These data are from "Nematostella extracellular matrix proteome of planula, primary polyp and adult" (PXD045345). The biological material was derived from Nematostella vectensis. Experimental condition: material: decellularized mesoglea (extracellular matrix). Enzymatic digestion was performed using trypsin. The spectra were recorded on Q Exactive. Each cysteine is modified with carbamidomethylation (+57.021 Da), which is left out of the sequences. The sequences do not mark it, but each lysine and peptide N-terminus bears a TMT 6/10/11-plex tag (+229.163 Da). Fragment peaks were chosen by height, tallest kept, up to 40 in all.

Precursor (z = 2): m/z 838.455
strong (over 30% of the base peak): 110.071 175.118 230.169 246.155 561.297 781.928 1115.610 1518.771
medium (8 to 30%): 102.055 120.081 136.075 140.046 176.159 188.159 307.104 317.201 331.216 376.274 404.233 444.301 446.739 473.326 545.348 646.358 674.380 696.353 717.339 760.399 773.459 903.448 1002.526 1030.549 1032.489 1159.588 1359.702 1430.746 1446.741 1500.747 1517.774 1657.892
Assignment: SSLENLELLSGER - firm
Mods: only the fixed ones | Theoretical neutral mass: 1674.8991 Da | Matched intensity: 35% | Bond coverage: 8 of 12 | Protein: Progesterone-induced-blocking factor 1 (NEMVEDRAFT_v1g239527, A7RN61) | Position in protein: 170-182 | Protein's organism: Nematostella vectensis | Measured neutral mass: 1674.895 Da | Order not shown by the fragments: L6-E7, L9-E12
Fragment ions: 102.055: E immonium | 175.118: y1 | 230.169: intact tag | 317.201: b1 | 404.233: b2 | 561.297: y5 | 646.358: b4 | 674.380: y6 | 760.399: b5 | 1002.526: b7 | 1030.549: y9 | 1115.610: b8 | 1159.588: y10 | 1359.702: y12